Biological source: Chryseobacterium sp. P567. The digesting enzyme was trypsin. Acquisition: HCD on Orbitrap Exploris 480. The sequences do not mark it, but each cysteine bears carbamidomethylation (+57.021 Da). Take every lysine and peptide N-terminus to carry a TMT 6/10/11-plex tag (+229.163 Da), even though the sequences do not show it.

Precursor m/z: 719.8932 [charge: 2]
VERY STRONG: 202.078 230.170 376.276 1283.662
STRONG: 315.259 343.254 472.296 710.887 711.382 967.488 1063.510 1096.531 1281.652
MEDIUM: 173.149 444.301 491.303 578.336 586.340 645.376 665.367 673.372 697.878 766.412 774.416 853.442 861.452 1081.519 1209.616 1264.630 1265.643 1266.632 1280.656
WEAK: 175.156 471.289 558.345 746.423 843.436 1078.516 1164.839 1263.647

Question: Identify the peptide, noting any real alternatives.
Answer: {"IENSTSSDK": "99%"}

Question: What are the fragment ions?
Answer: cleaved tag at 230.170, y1 at 376.276, b8 at 1063.510, y8 at 1096.531, parent-NH3(2+) at 711.382, b1 at 343.254, parent-H2O(2+) at 710.887, a1 at 315.259, b2 at 472.296, y7 at 967.488, b3 at 586.340, y6 at 853.442, y4 at 665.367, y2 at 491.303, y3 at 578.336, b4 at 673.372, y5 at 766.412, b6 at 861.452, a4 at 645.376, b5 at 774.416, a2 at 444.301, y8-H2O at 1078.516, a5 at 746.423, b6-H2O at 843.436, a3 at 558.345

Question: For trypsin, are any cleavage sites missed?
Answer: Zero.

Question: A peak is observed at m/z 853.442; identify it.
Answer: m/z 853.442 is identified as y6, representing the last 6 residues (STSSDK), charge 1+.